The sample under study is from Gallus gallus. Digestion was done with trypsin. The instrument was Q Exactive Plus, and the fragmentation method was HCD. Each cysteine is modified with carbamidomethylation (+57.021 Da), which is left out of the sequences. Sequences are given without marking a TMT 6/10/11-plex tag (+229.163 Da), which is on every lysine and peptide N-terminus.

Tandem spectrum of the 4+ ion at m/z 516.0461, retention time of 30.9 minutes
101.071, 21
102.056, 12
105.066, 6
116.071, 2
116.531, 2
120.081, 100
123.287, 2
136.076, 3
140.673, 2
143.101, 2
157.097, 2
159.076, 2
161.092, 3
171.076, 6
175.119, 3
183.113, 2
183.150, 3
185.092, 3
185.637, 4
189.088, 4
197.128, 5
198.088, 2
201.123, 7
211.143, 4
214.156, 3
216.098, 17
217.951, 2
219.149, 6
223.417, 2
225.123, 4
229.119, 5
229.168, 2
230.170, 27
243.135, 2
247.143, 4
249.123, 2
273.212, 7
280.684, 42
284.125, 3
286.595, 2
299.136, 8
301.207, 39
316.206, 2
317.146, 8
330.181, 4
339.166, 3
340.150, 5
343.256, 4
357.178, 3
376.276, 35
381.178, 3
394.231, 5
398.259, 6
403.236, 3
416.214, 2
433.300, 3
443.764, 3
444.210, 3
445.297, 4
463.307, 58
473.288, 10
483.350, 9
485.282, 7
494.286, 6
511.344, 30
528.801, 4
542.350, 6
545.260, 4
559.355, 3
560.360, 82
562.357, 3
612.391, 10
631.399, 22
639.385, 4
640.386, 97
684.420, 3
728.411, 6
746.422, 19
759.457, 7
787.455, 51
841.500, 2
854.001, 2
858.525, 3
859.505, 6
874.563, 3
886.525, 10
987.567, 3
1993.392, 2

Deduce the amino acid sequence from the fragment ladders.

Given a precursor m/z of 516.0461 and a charge of 4+, the neutral mass equals 2060.155 Da.

In the y series, reading runs from the C-terminus and begins at water plus a proton (19.018):
y1 376.276: +357.258 = K(+229.16)
y2 463.307: +87.031 = S
y3 560.360: +97.053 = P
y4 631.399: +71.039 = A
y5 746.422: +115.023 = D
y6 859.505: +113.083 = L/I
Subtract the last y ion from the whole peptide (MH+): 1201.66 = a gap, left open

b ladder (N-terminus first), start = proton (1.007):
b1 301.207: +300.200 = A with the terminal +229.16
b2 398.259: +97.052 = P
b3 511.344: +113.085 = L/I
b4 640.386: +129.042 = E
b5 787.455: +147.069 = F
b6 886.525: +99.070 = V
b7 987.567: +101.042 = T

b 987.567 plus y 859.505 differs from the neutral mass plus two protons by 215.10 = a mass that would fit N + T, or Q + S

These singly charged ions give only part of the sequence: APLEFVT[gap 215.10]LDAPSK. Leu and Ile weigh the same, so both are written L.

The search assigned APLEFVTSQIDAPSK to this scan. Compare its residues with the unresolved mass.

215.10: SQ, 215.091 by calculation
Total: 2060.156 Da calculated, 2060.155 Da from the precursor.

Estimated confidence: firm, 99%
Fragment ions: 376.276 y1; 463.307 y2; 560.360 y3; 280.684 y3²⁺; 631.399 y4; 316.206 y4²⁺; 746.422 y5; 859.505 y6; 494.286 y7²⁺; 301.207 b1; 398.259 b2; 511.344 b3; 640.386 b4; 787.455 b5; 886.525 b6; 987.567 b7; 445.297 y2-H2O; 542.350 y3-H2O; 728.411 y5-H2O; 841.500 y6-H2O; 485.282 y7-H2O²⁺; 528.801 y8-H2O²⁺; 273.212 a1; 483.350 a3; 612.391 a4; 759.457 a5; 858.525 a6; 157.097 internal-PS-CO; 161.092 internal-TS-CO; 171.076 internal-TS-H2O; 183.113 internal-VT-H2O; 183.150 internal-PL-CO; 185.092 internal-PS; 189.088 internal-TS; 198.088 internal-SQ-H2O; 201.123 internal-VT; 211.143 internal-PL; 216.098 internal-SQ; 219.149 internal-FV-CO; 225.123 internal-LE-H2O; 229.119 internal-ID; 243.135 internal-LE; 247.143 internal-FV; 284.125 internal-DAP; 299.136 internal-TSQ-H2O; 317.146 internal-TSQ; 357.178 internal-QID; 416.214 internal-VTSQ; 444.210 internal-SQID; 101.071 Imm-Q; 102.056 Imm-E; 120.081 Imm-F; 230.170 intact tag